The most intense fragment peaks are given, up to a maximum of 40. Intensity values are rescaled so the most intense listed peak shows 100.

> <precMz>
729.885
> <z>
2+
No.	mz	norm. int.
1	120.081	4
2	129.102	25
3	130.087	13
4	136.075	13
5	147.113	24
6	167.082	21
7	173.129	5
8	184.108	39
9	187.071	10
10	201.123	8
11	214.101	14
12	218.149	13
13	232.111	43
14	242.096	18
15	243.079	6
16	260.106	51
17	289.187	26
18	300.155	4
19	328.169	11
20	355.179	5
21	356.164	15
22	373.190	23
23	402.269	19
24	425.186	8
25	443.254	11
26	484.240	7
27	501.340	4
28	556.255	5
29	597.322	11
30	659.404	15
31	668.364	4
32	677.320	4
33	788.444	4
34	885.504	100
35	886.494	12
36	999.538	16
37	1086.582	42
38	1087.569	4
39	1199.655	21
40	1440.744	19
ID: QMISNPEGTVIAAK
Match confidence: confident
PTMs: none | Chemical formula: C62H107N17O21S | Matched intensity: 77% | Cleavages seen: 11 of 13 | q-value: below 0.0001 | Residues the ladder does not order: Q1-M2, G8-T9
Identified fragments: y1 at 147.113, y2 at 218.149, y3 at 289.187, y4 at 402.269, y5 at 501.340, y7 at 659.404, y8 at 788.444, y9 at 885.504, y9 2+ at 443.254, y10 at 999.538, y11 at 1086.582, y12 at 1199.655, b2 at 260.106, b3 at 373.190, y1-H2O at 129.102, y1-NH3 at 130.087, y2-NH3 at 201.123, b2-H2O at 242.096, b2-NH3 at 243.079, b3-H2O at 355.179, b3-NH3 at 356.164, b5-H2O at 556.255, a2 at 232.111, internal EG at 187.071, internal PEGTV at 484.240, internal PEGTVI at 597.322

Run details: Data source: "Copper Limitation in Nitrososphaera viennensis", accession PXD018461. The sample was taken from Nitrososphaera viennensis EN76. Biomass filtered, bead-beating lysis, TRIzol protein extraction, methanol/acetone wash, in-solution Lys-C/trypsin digestion, desalting; 0.5 µg peptides on EASY-Spray C18, label-free DDA HCD on Q Exactive Plus. Recorded for this sample: strain: EN76; material: cells; treatment: copper limitation (TETA chelator); time: 13 days; extract: TRIzol protein extract. Enzymatic digestion was performed using trypsin. The experiment used Q Exactive Plus as its mass spectrometer. Peaks come from MaxQuant's processed lists, in which most multiply charged fragments are given as 1+.